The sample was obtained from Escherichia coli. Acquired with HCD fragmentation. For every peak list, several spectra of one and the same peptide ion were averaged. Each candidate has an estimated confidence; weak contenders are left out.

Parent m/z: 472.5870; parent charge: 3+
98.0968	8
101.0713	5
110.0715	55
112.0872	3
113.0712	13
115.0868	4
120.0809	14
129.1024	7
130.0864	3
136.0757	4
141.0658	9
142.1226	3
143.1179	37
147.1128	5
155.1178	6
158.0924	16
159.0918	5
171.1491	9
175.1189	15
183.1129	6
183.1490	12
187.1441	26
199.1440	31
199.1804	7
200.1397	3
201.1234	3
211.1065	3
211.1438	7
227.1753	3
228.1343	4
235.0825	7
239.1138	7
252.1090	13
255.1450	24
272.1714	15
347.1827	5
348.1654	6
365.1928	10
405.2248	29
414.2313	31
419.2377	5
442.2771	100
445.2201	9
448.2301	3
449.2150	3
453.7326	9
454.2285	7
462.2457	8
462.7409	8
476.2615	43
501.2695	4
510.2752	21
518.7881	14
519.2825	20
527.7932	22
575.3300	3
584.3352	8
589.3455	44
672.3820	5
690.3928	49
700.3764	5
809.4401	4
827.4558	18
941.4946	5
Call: M[+15.9949]TILNHTLGFPR [likely, 75%]; M[+15.9949]TIINHTLGFPR [long shot, 25%]
Peak assignments, assuming the first: [(110.07, "imm. H"), (112.09, "imm. R-NH3"), (120.08, "imm. F"), (158.09, "y1-NH3"), (175.12, "y1"), (199.18, "int(IL-CO)"), (200.14, "int(LN-CO)"), (227.18, "int(IL)"), (228.13, "int(LN)"), (239.11, "int(HT)"), (252.11, "int(NH)"), (255.15, "y2-NH3"), (272.17, "y2"), (365.19, "int(LNH)"), (405.22, "y7-H2O++"), (414.23, "y7++"), (419.24, "y3"), (462.74, "y8-NH3++"), (476.26, "y4"), (518.79, "y9-H2O++"), (519.28, "y9-NH3++"), (527.79, "y9++"), (575.33, "y10-H2O++"), (584.34, "y10++"), (589.35, "y5"), (672.38, "y6-H2O"), (690.39, "y6"), (809.44, "y7-H2O"), (827.46, "y7"), (941.49, "y8")]